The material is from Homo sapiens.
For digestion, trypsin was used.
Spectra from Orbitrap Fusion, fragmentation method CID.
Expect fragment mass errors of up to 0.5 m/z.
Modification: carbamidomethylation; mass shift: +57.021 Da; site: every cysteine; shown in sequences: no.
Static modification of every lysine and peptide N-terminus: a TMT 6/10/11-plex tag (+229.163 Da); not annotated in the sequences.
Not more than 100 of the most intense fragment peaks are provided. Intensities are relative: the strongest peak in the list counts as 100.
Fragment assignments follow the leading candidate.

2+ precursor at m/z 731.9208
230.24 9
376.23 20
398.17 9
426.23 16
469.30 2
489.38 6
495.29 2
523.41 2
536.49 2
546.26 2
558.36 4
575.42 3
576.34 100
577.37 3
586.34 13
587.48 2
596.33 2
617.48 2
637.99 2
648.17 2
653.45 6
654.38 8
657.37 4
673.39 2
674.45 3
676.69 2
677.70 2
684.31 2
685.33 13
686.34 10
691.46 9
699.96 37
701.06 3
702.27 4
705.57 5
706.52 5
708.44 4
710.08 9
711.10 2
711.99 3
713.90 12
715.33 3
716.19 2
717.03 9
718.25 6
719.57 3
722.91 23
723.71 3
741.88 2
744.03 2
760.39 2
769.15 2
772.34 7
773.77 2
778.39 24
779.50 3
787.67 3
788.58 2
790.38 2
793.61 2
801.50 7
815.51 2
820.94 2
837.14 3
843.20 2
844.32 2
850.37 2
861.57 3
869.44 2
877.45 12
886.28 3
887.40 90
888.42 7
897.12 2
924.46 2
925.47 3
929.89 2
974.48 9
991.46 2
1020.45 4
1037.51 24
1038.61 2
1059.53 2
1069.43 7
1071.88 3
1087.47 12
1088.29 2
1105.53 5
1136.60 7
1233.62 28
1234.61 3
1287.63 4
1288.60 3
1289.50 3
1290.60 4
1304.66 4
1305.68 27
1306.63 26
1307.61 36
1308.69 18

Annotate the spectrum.
376.23 y1 | 489.38 y2 | 576.34 y3 | 691.46 y4 | 778.39 y5 | 877.45 y6 | 1037.51 y7 | 1136.60 y8 | 426.23 b2 | 586.34 b3 | 685.33 b4 | 772.34 b5 | 887.40 b6 | 974.48 b7 | 1087.47 b8 | 1020.45 y7-NH3 | 869.44 b6-H2O | 1069.43 b8-H2O | 398.17 a2 | 657.37 a4 | 1059.53 a8 | 722.91 precursor-H2O 2+ | 577.37 y3 isotope | 587.48 b3 isotope | 779.50 y5 isotope | 888.42 b6 isotope | 1038.61 y7 isotope | 1088.29 b8 isotope

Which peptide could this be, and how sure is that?
1. PVCVSDSLK | 99%